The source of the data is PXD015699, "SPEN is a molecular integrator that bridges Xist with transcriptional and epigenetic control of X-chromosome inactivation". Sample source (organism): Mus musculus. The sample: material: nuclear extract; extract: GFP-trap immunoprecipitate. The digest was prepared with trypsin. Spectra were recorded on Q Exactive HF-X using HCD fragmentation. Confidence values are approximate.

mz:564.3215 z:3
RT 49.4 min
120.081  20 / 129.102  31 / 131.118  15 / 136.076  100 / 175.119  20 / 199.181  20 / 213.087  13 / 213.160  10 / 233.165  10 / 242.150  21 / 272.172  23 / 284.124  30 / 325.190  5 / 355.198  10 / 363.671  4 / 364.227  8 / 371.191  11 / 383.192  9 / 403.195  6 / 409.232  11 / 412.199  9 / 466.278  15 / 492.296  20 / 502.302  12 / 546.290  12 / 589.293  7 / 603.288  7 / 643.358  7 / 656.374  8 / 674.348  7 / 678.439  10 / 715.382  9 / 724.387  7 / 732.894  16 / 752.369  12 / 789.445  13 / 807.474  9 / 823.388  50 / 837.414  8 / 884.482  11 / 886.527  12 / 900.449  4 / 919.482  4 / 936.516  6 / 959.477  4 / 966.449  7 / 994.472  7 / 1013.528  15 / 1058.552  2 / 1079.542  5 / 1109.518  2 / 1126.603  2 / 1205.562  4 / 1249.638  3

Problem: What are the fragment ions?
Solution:
- 136.076: Y immonium
- 129.102: y1-18
- 199.181: a2
- 732.894: y12^2
- 466.278: y3
- 1013.528: b9
- 884.482: b8
- 807.474: y6
- 656.374: b6
- 724.387: y12-17^2
- 936.516: y7
- 919.482: y7-17
- 1126.603: b10

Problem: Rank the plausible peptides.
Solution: LIGRDTVEEIVYRK
Estimated confidence: 99%